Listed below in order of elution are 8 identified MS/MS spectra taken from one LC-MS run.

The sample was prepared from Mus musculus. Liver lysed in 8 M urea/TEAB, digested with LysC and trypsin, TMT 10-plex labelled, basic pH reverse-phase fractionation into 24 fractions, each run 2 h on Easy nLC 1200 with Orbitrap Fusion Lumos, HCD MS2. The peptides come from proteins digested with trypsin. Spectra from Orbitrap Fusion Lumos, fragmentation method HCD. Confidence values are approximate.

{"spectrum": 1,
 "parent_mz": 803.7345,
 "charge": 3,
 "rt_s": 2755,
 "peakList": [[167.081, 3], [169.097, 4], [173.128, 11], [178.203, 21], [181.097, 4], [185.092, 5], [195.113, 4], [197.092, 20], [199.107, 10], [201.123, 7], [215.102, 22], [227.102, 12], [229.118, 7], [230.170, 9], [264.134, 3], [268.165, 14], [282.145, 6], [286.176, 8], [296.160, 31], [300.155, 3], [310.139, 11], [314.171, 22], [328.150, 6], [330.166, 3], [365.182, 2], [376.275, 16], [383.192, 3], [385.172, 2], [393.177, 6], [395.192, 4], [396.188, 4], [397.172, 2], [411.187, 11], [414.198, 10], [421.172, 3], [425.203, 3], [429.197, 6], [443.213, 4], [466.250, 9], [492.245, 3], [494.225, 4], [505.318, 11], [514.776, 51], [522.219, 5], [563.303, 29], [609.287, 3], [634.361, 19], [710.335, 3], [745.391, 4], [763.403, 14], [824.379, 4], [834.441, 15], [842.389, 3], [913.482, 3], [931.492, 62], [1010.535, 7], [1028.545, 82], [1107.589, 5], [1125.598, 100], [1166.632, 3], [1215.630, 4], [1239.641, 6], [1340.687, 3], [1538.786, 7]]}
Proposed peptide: [Acetyl]-ATVEPETTPTTNPPPAEEEK[TMT6plex]
Probability: 0.99
Ions assigned:
mz,ion
376.275,y1
505.318,y2
634.361,y3
763.403,y4
834.441,y5
931.492,y6
466.250,y6^2+
1028.545,y7
514.776,y7^2+
1125.598,y8
563.303,y8^2+
1239.641,y9
1340.687,y10
1538.786,y12
215.102,b2
314.171,b3
443.213,b4
745.391,y4-H2O
913.482,y6-H2O
1010.535,y7-H2O
1107.589,y8-H2O
197.092,b2-H2O
296.160,b3-H2O
425.203,b4-H2O
286.176,a3
169.097,int PA
173.128,int TV-CO
181.097,int TP-H2O
195.113,int PP
199.107,int TP
201.123,int TV
227.102,int EP
229.118,int VE
282.145,int TTP-H2O
300.155,int TTP
310.139,int PET-H2O
328.150,int PET
330.166,int TVE
395.192,int PPAE
414.198,int PTTN
429.197,int PETT
492.245,int PPPAE
230.170,cleaved tag

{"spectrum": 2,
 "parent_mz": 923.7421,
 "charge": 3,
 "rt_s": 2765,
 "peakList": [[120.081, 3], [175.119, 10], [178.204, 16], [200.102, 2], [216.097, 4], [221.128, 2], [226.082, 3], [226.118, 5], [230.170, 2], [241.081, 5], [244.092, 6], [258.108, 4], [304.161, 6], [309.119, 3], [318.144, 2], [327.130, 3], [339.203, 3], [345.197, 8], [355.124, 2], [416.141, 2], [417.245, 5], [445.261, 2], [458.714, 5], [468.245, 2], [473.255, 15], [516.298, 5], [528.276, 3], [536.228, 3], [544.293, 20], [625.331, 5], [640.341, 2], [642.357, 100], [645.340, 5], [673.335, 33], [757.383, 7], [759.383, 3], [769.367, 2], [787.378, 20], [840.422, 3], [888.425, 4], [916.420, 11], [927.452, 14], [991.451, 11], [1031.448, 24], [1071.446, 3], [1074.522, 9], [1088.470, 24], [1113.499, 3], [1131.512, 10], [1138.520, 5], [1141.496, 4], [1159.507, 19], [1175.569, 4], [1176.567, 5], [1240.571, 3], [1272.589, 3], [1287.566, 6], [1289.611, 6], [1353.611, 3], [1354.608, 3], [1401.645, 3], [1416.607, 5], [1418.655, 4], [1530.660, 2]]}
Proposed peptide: [TMT6plex]-DQAENEDGAQENTFSM[Oxidation]DPQLER
Probability: 0.99
Ions assigned:
mz,ion
175.119,y1
304.161,y2
417.245,y3
642.357,y5
757.383,y6
991.451,y8
1138.520,y9
1353.611,y11
345.197,b1
473.255,b2
544.293,b3
673.335,b4
787.378,b5
916.420,b6
1031.448,b7
1088.470,b8
1159.507,b9
1287.566,b10
1416.607,b11
1530.660,b12
528.276,y4-NH3
625.331,y5-NH3
840.422,y7-CH4SO
927.452,y8-CH4SO
1074.522,y9-CH4SO
1175.569,y10-CH4SO
1289.611,y11-CH4SO
1418.655,y12-CH4SO
769.367,b5-H2O
1071.446,b8-NH3
1141.496,b9-H2O
445.261,a2
516.298,a3
645.340,a4
759.383,a5
888.425,a6
1131.512,a9
200.102,int QA
216.097,int NT
226.082,int EN-H2O
226.118,int PQ
244.092,int EN
258.108,int QE
339.203,int PQL
416.141,int NEDG
468.245,int PQLE
120.081,imm. F
230.170,cleaved tag
1176.567,y10-CH4SO isotope
1354.608,y11 isotope

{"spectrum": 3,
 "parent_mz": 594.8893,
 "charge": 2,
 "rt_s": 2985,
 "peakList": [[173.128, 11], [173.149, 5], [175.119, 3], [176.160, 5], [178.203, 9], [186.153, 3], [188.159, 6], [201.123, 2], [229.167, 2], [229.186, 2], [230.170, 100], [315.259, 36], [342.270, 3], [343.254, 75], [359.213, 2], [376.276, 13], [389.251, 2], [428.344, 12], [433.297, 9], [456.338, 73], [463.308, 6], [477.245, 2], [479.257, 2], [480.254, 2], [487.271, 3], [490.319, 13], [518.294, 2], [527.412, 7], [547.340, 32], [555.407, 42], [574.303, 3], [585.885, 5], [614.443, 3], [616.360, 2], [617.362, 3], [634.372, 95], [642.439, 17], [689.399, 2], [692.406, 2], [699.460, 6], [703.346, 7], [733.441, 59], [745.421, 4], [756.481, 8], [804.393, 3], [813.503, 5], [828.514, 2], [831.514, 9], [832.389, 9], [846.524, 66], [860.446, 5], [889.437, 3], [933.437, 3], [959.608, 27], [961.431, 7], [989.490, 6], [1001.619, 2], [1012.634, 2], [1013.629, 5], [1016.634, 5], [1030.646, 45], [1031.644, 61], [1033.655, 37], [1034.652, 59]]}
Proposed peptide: [TMT6plex]-LLVSGGGK[TMT6plex]
Probability: 0.99
Ions assigned:
mz,ion
376.276,y1
433.297,y2
490.319,y3
547.340,y4
634.372,y5
733.441,y6
846.524,y7
343.254,b1
456.338,b2
555.407,b3
642.439,b4
699.460,b5
756.481,b6
813.503,b7
616.360,y5-H2O
828.514,y7-H2O
315.259,a1
428.344,a2
527.412,a3
614.443,a4
585.885,precursor-H2O^2+
230.170,cleaved tag

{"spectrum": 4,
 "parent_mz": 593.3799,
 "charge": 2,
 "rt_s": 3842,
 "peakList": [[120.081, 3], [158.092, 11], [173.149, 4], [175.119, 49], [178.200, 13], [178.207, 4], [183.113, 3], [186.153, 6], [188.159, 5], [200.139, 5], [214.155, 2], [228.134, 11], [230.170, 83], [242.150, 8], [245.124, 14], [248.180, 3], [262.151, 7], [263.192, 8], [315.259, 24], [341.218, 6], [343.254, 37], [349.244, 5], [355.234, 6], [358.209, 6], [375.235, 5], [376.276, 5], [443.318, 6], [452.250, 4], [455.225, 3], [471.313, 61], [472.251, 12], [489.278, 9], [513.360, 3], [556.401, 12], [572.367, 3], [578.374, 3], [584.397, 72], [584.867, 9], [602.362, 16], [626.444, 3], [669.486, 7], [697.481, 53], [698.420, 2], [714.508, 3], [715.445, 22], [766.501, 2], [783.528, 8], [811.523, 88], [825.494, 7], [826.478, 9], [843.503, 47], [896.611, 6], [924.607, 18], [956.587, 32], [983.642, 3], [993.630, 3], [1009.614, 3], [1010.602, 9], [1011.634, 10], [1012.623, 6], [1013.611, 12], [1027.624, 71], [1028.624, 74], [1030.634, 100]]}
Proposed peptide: [TMT6plex]-LQLLNLSR
Probability: 0.99
Ions assigned:
mz,ion
175.119,y1
262.151,y2
375.235,y3
489.278,y4
602.362,y5
715.445,y6
843.503,y7
343.254,b1
471.313,b2
584.397,b3
697.481,b4
811.523,b5
924.607,b6
1011.634,b7
158.092,y1-NH3
245.124,y2-NH3
358.209,y3-NH3
472.251,y4-NH3
698.420,y6-NH3
825.494,y7-H2O
826.478,y7-NH3
993.630,b7-H2O
315.259,a1
443.318,a2
556.401,a3
669.486,a4
783.528,a5
896.611,a6
983.642,a7
584.867,precursor-NH3^2+
200.139,int LN-CO
214.155,int QL-CO
228.134,int LN
242.150,int QL
341.218,int LLN
355.234,int QLL
230.170,cleaved tag

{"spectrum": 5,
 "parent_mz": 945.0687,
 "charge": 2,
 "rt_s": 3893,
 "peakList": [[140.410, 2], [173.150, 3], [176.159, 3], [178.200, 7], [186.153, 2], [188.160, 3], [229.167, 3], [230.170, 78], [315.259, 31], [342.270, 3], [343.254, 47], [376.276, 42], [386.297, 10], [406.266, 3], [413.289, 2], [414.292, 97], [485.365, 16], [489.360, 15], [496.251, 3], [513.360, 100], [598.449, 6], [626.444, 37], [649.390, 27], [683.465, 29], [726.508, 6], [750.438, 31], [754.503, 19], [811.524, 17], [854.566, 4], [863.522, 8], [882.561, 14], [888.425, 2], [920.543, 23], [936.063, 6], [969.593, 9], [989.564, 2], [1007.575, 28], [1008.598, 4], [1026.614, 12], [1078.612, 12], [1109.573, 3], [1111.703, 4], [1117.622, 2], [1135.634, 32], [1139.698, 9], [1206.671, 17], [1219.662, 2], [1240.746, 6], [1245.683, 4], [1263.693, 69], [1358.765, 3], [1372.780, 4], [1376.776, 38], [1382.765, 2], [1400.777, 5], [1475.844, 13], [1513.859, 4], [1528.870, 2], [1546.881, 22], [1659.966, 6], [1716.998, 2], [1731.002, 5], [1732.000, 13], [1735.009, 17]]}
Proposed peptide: [TMT6plex]-IAVIGAGASGLTC[Carbamidomethyl]IK[TMT6plex]
Probability: 0.99
Ions assigned:
mz,ion
376.276,y1
489.360,y2
649.390,y3
750.438,y4
863.522,y5
920.543,y6
1007.575,y7
1078.612,y8
1135.634,y9
1206.671,y10
1263.693,y11
1376.776,y12
1475.844,y13
1546.881,y14
343.254,b1
414.292,b2
513.360,b3
626.444,b4
683.465,b5
754.503,b6
811.524,b7
882.561,b8
969.593,b9
1026.614,b10
1139.698,b11
1240.746,b12
1400.777,b13
1513.859,b14
989.564,y7-H2O
1117.622,y9-H2O
1245.683,y11-H2O
1358.765,y12-H2O
1528.870,y14-H2O
1008.598,b10-H2O
1382.765,b13-H2O
315.259,a1
386.297,a2
485.365,a3
598.449,a4
726.508,a6
854.566,a8
1111.703,a11
1372.780,a13
936.063,precursor-H2O^2+
230.170,cleaved tag

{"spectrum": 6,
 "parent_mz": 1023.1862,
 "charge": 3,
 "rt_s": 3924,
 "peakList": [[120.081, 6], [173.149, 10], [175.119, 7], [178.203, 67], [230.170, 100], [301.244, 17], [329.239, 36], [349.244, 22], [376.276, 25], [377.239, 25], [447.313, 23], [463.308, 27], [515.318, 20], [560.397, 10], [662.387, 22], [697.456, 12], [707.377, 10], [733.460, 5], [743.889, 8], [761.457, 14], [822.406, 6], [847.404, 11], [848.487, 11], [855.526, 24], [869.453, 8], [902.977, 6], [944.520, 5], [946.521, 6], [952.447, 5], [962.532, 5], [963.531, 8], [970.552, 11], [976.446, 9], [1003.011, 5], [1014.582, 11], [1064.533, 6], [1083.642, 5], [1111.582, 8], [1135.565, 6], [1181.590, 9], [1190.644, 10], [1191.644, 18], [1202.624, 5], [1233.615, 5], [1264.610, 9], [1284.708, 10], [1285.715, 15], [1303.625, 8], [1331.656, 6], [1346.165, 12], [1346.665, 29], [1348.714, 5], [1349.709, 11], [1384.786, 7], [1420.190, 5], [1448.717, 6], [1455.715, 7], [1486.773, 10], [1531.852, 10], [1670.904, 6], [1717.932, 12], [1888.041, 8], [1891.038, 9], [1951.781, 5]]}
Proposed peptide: [TMT6plex]-FPEEDEILEK[TMT6plex]DEALEDEDSK[TMT6plex]
Probability: 0.99
Ions assigned:
mz,ion
376.276,y1
463.308,y2
707.377,y4
822.406,y5
1064.533,y7
1135.565,y8
1264.610,y9
1346.165,y19^2+
377.239,b1
847.404,b5
976.446,b6
1202.624,b8
1331.656,b9
1670.904,b10-H2O
349.244,a1
120.081,imm. F
230.170,cleaved tag
1346.665,y19^2+ isotope

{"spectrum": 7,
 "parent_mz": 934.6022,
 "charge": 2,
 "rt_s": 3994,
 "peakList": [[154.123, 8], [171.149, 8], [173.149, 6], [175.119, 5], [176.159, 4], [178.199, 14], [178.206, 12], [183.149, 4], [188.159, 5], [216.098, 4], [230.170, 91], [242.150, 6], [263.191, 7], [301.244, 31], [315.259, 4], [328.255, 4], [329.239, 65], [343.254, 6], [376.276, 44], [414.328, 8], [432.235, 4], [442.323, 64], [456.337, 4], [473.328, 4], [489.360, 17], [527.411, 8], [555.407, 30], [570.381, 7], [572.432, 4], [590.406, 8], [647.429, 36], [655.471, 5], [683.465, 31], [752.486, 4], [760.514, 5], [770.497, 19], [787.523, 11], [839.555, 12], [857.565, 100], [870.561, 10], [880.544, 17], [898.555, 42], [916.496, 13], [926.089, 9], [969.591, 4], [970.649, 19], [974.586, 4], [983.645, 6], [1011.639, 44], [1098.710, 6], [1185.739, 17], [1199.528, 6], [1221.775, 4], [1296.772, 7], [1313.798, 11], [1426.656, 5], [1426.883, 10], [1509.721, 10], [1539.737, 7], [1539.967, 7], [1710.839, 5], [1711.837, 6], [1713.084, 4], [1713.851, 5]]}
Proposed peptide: [TMT6plex]-VIIQSQLPIGTLK[TMT6plex]
Probability: 0.99
Ions assigned:
mz,ion
376.276,y1
489.360,y2
590.406,y3
647.429,y4
760.514,y5
857.565,y6
970.649,y7
1098.710,y8
1185.739,y9
1313.798,y10
1426.883,y11
1539.967,y12
329.239,b1
442.323,b2
555.407,b3
683.465,b4
770.497,b5
898.555,b6
1011.639,b7
1221.775,b9
839.555,y6-H2O
1296.772,y10-NH3
752.486,b5-H2O
880.544,b6-H2O
301.244,a1
414.328,a2
527.411,a3
655.471,a4
870.561,a6
983.645,a7
926.089,precursor-NH3^2+
216.098,int QS
242.150,int IQ
230.170,cleaved tag

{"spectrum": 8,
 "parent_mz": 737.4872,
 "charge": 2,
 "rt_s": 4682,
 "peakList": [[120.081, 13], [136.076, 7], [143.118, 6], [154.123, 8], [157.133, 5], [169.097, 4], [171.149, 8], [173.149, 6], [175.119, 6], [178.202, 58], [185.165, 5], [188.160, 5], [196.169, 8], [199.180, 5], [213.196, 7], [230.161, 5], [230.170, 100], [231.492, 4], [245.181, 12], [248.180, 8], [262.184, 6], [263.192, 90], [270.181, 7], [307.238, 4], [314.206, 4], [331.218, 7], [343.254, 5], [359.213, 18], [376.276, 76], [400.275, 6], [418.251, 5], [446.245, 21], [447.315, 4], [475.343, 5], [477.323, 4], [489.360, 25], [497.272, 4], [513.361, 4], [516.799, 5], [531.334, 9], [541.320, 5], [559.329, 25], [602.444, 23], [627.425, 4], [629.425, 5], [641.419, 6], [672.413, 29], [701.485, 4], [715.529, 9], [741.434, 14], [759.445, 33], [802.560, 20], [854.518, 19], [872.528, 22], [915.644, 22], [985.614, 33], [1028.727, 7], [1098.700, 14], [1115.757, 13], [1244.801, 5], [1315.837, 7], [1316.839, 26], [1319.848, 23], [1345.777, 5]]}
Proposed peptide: [TMT6plex]-ESILSLLIK[TMT6plex]
Probability: 0.99
Ions assigned:
mz,ion
376.276,y1
489.360,y2
602.444,y3
715.529,y4
802.560,y5
915.644,y6
1028.727,y7
1115.757,y8
359.213,b1
446.245,b2
559.329,b3
672.413,b4
759.445,b5
872.528,b6
985.614,b7
1098.700,b8
541.320,b3-H2O
741.434,b5-H2O
854.518,b6-H2O
331.218,a1
418.251,a2
531.334,a3
314.206,int SIL
230.170,cleaved tag